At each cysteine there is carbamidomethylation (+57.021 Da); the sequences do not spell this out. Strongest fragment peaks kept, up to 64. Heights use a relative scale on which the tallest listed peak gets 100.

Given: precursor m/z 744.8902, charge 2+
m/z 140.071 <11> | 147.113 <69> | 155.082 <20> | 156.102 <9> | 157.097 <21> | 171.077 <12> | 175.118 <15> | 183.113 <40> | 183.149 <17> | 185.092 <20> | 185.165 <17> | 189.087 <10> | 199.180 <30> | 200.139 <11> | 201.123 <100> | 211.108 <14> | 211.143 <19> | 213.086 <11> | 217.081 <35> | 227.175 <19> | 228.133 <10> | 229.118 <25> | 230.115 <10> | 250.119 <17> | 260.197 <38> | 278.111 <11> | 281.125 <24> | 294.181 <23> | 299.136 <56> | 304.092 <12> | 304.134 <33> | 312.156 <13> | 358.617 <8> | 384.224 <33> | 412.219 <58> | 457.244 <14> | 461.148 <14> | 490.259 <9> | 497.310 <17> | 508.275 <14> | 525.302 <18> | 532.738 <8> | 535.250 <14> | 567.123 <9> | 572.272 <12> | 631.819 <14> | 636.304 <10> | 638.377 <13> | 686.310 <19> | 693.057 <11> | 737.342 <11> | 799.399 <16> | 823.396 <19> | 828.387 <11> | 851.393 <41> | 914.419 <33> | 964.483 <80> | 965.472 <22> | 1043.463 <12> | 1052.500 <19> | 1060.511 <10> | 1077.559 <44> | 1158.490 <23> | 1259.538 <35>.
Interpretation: PSNLLLNTTCDLK
Confidence in the match: about even, 50%
Other candidates: PSNLLINTTCDLK [about even, 50%]
Leucine and isoleucine cannot be told apart here.
Measured neutral mass: 1487.766 Da
Fragment ions (first sequence): 147.113 [y1] | 157.097 [a2] | 185.092 [b2] | 260.197 [y2] | 281.125 [b3-18] | 299.136 [b3] | 384.224 [a4] | 412.219 [b4] | 497.310 [a5] | 508.275 [b5-17] | 525.302 [b5] | 535.250 [y4] | 636.304 [y5] | 638.377 [b6] | 737.342 [y6] | 851.393 [y7] | 964.483 [y8] | 1077.559 [y9]

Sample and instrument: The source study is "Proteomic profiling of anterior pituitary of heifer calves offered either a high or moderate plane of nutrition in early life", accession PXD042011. Species sampled: Bos taurus. Sample details: material: anterior pituitary; time: 21 weeks of age. Digestion protease: trypsin. The instrument in this experiment was Q Exactive HF; ions were fragmented by HCD.